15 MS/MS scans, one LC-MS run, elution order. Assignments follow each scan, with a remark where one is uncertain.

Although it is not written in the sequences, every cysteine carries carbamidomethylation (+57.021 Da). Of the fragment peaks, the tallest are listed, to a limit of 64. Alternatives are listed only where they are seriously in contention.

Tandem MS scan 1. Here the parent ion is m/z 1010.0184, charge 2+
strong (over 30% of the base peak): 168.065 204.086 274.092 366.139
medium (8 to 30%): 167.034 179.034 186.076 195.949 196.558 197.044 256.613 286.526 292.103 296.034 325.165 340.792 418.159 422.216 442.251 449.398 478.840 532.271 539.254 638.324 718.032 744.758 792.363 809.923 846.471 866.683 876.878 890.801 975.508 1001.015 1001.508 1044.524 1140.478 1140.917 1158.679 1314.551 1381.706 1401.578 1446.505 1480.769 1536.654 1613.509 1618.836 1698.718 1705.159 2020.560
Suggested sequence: STNVHVYSRPGASAISASSK - about even
Peak identities: b5 at 539.25 | b6 at 638.32 | y11 at 975.51 | precursor-H2O^2 at 1001.02 | precursor-NH3^2 at 1001.51 | b9 at 1044.52 | y14 at 1381.71 | y15 at 1480.77

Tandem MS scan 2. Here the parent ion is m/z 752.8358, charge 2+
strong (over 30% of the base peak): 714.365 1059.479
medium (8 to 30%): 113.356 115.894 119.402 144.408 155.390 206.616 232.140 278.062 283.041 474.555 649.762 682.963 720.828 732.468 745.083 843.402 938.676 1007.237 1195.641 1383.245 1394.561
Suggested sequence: TSEQSEEPAQWGR - highly likely
Backbone bonds with an ion: 4 of 12
Peak identities: y2 at 232.14 | y6 at 714.37 | y7 at 843.40 | y9 at 1059.48

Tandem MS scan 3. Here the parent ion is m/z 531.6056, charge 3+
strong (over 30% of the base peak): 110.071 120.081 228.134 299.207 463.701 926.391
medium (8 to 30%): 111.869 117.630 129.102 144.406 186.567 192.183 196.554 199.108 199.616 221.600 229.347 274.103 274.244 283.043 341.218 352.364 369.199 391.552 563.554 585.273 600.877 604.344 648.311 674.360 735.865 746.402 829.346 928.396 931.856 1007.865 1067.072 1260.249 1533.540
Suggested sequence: GGLIIGGVPEDSEHGR - highly likely
Backbone bonds with an ion: 6 of 15
Species: Sparus aurata
Peak identities: imm(H) at 110.07 | b3 at 228.13 | b4 at 341.22 | y3 at 369.20 | y8^2 at 463.70 | y5 at 585.27 | y7 at 829.35 | y8 at 926.39

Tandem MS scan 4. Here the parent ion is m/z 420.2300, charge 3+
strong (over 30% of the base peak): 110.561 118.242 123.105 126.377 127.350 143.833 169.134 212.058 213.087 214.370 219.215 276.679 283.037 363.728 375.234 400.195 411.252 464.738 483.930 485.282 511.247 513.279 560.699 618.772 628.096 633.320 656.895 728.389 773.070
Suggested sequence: RENLLEEVTR - highly likely
Backbone bonds with an ion: 4 of 9
Species: Sparus aurata
Peak identities: y3 at 375.23 | b3 at 400.20 | a4 at 485.28 | b4 at 513.28 | y5 at 633.32 | y6-H2O at 728.39

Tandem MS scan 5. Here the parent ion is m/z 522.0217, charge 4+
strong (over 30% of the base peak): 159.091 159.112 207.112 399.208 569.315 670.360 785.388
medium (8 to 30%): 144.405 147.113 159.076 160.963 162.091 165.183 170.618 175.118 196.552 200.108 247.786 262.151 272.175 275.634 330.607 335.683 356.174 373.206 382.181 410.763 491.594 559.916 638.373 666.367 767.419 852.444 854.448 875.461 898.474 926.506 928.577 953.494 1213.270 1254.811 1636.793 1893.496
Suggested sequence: FSTGANRPGLWIDTGIHSR - highly likely
Backbone bonds with an ion: 8 of 18
Species: Sparus aurata
Peak identities: internal TG at 159.08 | imm(W) at 159.09 | y1 at 175.12 | y3^2 at 200.11 | a2 at 207.11 | y2 at 262.15 | y6^2 at 335.68 | y3-NH3 at 382.18 | y3 at 399.21 | y5 at 569.32 | y6 at 670.36 | y7 at 785.39 | y16^2 at 875.46 | y8 at 898.47

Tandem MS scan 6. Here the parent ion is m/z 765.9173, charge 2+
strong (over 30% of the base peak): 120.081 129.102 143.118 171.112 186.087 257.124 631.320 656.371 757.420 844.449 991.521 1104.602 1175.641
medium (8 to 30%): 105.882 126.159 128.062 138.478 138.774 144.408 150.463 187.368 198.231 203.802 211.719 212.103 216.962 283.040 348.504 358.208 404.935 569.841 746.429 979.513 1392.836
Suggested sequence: AVGQALFSTGLQNPK - almost certain
Backbone bonds with an ion: 8 of 14
Species: Sparus aurata
Peak identities: imm(F) at 120.08 | y1-H2O at 129.10 | a2 at 143.12 | b2 at 171.11 | internal GQ at 186.09 | internal NP at 212.10 | internal GQA at 257.12 | y3 at 358.21 | y6 at 656.37 | y7 at 757.42 | y8 at 844.45 | y9 at 991.52 | y10 at 1104.60 | y11 at 1175.64

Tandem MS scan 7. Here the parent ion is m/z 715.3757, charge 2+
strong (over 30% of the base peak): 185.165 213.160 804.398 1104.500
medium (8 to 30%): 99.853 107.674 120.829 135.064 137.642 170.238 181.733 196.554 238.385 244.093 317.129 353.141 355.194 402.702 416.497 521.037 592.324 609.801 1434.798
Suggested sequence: VLIGQDPDNFVGR - highly likely
Backbone bonds with an ion: 4 of 12
Species: Sparus aurata
Peak identities: a2 at 185.17 | b2 at 213.16 | internal QD at 244.09 | y7^2 at 402.70 | y5 at 592.32 | y7 at 804.40 | y10 at 1104.50

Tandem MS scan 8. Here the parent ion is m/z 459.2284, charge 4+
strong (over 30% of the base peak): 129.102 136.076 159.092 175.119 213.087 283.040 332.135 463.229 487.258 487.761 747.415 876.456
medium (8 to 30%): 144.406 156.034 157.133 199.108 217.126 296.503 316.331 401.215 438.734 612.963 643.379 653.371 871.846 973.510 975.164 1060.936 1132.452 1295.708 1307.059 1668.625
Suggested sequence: HPDLWPDPEAFKPER - highly likely
Backbone bonds with an ion: 6 of 14
Species: Sparus aurata
Peak identities: imm(W) at 159.09 | y1 at 175.12 | internal PD at 213.09 | b3-H2O at 332.14 | y3 at 401.22 | y7^2 at 438.73 | b4 at 463.23 | y8^2 at 487.26 | y8^2 M+1 at 487.76 | y6 at 747.42 | y7 at 876.46 | y8 at 973.51

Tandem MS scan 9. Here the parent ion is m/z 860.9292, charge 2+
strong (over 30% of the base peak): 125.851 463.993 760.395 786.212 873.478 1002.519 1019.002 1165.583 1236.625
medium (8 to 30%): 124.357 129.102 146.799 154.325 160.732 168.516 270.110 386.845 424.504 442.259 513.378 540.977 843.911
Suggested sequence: EAVNAAYELTLAEGNR - highly likely
Backbone bonds with an ion: 5 of 15
Peak identities: y7 at 760.40 | y8 at 873.48 | y9 at 1002.52 | y10 at 1165.58 | y11 at 1236.63

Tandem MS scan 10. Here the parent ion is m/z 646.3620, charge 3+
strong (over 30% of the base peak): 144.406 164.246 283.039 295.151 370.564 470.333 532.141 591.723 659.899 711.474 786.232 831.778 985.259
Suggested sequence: QELTNLDVNAQIQPLLK - about even
Peak identities: y4 at 470.33 | y6 at 711.47

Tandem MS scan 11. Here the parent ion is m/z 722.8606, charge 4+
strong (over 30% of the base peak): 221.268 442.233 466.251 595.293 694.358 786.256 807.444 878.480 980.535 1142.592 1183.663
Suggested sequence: WGVNAQPYSGSPANFAVYTAIVEPHGR - about even
Peak identities: y4 at 466.25 | y5 at 595.29 | y6 at 694.36 | y7 at 807.44 | y8 at 878.48 | y10 at 1142.59

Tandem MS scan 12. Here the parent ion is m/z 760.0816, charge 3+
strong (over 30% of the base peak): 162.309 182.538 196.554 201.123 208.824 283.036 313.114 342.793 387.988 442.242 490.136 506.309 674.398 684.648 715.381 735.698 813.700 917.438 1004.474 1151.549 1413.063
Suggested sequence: VLHGVPALVQLFSSDNQAVQR - highly likely
Backbone bonds with an ion: 6 of 20
Species: Sparus aurata
Peak identities: b5 at 506.31 | b7 at 674.40 | y6 at 715.38 | y8 at 917.44 | y9 at 1004.47 | y10 at 1151.55

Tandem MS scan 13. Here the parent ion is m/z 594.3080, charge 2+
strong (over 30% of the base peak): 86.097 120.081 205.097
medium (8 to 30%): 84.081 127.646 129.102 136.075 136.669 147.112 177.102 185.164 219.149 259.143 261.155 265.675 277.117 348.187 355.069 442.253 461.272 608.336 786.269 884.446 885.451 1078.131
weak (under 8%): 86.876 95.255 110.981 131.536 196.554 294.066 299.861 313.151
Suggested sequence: FGVFEFLSNK - almost certain
Backbone bonds with an ion: 7 of 9
Species: Sparus aurata
Peak identities: imm(K-NH3) at 84.08 | imm(L/I) at 86.10 | imm(F) at 120.08 | y1-H2O at 129.10 | y1 at 147.11 | a2 at 177.10 | b2 at 205.10 | y2 at 261.16 | internal FE at 277.12 | y3 at 348.19 | y4 at 461.27 | y5 at 608.34 | y7 at 884.45

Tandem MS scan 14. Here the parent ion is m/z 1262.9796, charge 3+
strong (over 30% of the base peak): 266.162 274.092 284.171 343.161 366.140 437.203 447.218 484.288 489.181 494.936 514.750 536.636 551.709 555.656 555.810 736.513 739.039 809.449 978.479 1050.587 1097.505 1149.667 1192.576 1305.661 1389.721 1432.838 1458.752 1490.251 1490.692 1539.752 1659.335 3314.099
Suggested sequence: TATEEEVLHSITEVNENSSFHGLIVQLPLDSIHK - about even
Peak identities: y2-H2O at 266.16 | y2 at 284.17 | internal EVN at 343.16 | y4 at 484.29 | internal TEEE at 489.18 | y7 at 809.45 | y9 at 1050.59 | b10 at 1097.51 | y10 at 1149.67 | b11-H2O at 1192.58 | y13 at 1432.84 | b14 at 1539.75

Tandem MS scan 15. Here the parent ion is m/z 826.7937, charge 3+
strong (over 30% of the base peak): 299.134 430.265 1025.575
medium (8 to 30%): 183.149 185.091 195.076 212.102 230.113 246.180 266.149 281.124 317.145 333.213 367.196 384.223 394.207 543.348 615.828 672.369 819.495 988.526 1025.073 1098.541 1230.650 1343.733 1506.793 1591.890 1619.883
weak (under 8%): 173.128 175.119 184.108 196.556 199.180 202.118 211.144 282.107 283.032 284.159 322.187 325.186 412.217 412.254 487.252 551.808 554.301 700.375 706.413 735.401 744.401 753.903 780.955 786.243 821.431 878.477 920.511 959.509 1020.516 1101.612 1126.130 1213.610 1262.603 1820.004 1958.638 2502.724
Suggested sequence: QTSIPIYDRVPFLEIYIPSVK - highly likely
Backbone bonds with an ion: 9 of 20
Species: Sparus aurata
Peak identities: a2 at 202.12 | b2-H2O at 212.10 | b2 at 230.11 | y2 at 246.18 | internal PSV-H2O at 266.15 | internal PSV at 284.16 | b3-H2O at 299.13 | b3 at 317.15 | y3 at 333.21 | b4-H2O at 412.22 | y4-H2O at 412.25 | y4 at 430.27 | internal PFLE at 487.25 | y5 at 543.35 | b12-H2O^2 at 700.38 | y6 at 706.41 | internal PIYDRV at 744.40 | y13^2 at 780.96 | y7 at 819.50 | b14-H2O^2 at 821.43 | b16-H2O^2 at 959.51

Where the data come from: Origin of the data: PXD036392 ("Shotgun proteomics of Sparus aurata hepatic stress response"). The origin of the sample is Sparus aurata. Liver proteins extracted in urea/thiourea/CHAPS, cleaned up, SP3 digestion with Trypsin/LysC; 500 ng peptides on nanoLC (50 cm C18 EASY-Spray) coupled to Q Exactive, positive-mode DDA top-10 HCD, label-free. Sample details: material: liver; trial: overcrowding; time: 54 days. Proteolytic enzyme: trypsin. Data were collected on Q Exactive.